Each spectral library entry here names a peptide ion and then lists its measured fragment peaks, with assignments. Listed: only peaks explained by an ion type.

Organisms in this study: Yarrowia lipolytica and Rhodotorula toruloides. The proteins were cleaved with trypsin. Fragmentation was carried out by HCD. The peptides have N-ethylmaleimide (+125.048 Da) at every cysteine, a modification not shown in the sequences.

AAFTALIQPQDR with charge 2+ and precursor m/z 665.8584
Mz 869.486 ab 100 annotation y7+
Mz 756.403 ab 89 annotation y6+
Mz 515.259 ab 79 annotation y4+
Mz 643.321 ab 78 annotation y5+
Mz 940.523 ab 58 annotation y8+
Mz 1041.573 ab 50 annotation b10+
Mz 120.080 ab 42 annotation Imm-F
Mz 575.320 ab 28 annotation b6+
Mz 391.197 ab 18 annotation b4+
Mz 175.118 ab 17 annotation y1+
Mz 462.235 ab 17 annotation b5+
Mz 444.224 ab 16 annotation b5-H2O+
Mz 290.149 ab 15 annotation b3+
Mz 594.816 ab 15 annotation y10++
Mz 557.315 ab 14 annotation b6-H2O+
Mz 656.859 ab 13 annotation prec-H2O++
Mz 498.231 ab 12 annotation y4-NH3+
Mz 373.187 ab 12 annotation b4-H2O+
Mz 585.817 ab 10 annotation y10-H2O++
Mz 249.122 ab 10 annotation internal-FT
Mz 185.127 ab 9 annotation internal-AL
Mz 621.337 ab 9 annotation y11-H2O++
Mz 226.119 ab 7 annotation internal-QP
Confidence in the match: 99%

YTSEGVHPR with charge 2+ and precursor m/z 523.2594
Mz 781.393 ab 100 annotation y7+
Mz 136.075 ab 38 annotation Imm-Y
Mz 237.123 ab 37 annotation a2+
Mz 565.320 ab 36 annotation y5+
Mz 882.440 ab 28 annotation y8+
Mz 272.171 ab 27 annotation y2+
Mz 694.361 ab 20 annotation y6+
Mz 391.201 ab 19 annotation y7++
Mz 409.230 ab 19 annotation y3+
Mz 265.118 ab 18 annotation b2+
Mz 441.725 ab 17 annotation y8++
Mz 514.256 ab 15 annotation prec-H2O++
Mz 382.195 ab 9 annotation y7-H2O++
Mz 247.107 ab 8 annotation b2-H2O+
Mz 334.140 ab 7 annotation b3-H2O+
Mz 508.298 ab 6 annotation y4+
Mz 774.341 ab 6 annotation b7+
Mz 763.382 ab 4 annotation y7-H2O+
Mz 175.118 ab 4 annotation y1+
Mz 283.163 ab 3 annotation y5++
Mz 746.346 ab 3 annotation a7+
Mz 217.081 ab 3 annotation internal-SE
Mz 432.720 ab 3 annotation y8-H2O++
Mz 189.087 ab 2 annotation internal-TS
Mz 338.680 ab 2 annotation y6-H2O++
Mz 764.367 ab 2 annotation y7-NH3+
Mz 347.685 ab 2 annotation y6++
Mz 864.430 ab 2 annotation y8-H2O+
Mz 157.108 ab 2 annotation y1-H2O+
Mz 676.355 ab 2 annotation y6-H2O+
Mz 171.076 ab 2 annotation internal-TS-H2O
Mz 274.103 ab 2 annotation internal-SEG
Mz 619.273 ab 2 annotation b6-H2O+
Mz 463.184 ab 1 annotation b4-H2O+
Mz 110.071 ab 1 annotation Imm-H
Confidence in the match: 90%

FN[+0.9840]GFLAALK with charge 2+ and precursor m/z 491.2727
Mz 719.444 ab 100 annotation y7+
Mz 120.079 ab 97 annotation Imm-F
Mz 834.471 ab 69 annotation y8+
Mz 235.107 ab 36 annotation a2+
Mz 263.101 ab 32 annotation b2+
Mz 515.354 ab 27 annotation y5+
Mz 402.270 ab 18 annotation y4+
Mz 320.122 ab 13 annotation b3+
Mz 662.423 ab 9 annotation y6+
Mz 331.232 ab 9 annotation y3+
Mz 147.111 ab 8 annotation y1+
Mz 260.196 ab 7 annotation y2+
Mz 439.197 ab 5 annotation a4+
Mz 129.101 ab 5 annotation y1-H2O+
Mz 389.219 ab 4 annotation internal-GFLA
Mz 130.085 ab 3 annotation y1-NH3+
Mz 482.262 ab 3 annotation prec-H2O++
Mz 256.165 ab 2 annotation internal-LAA
Mz 433.207 ab 2 annotation internal-N[+0.9840]GFL
Mz 318.179 ab 2 annotation internal-GFL
Mz 467.191 ab 2 annotation b4+
Confidence in the match: 99%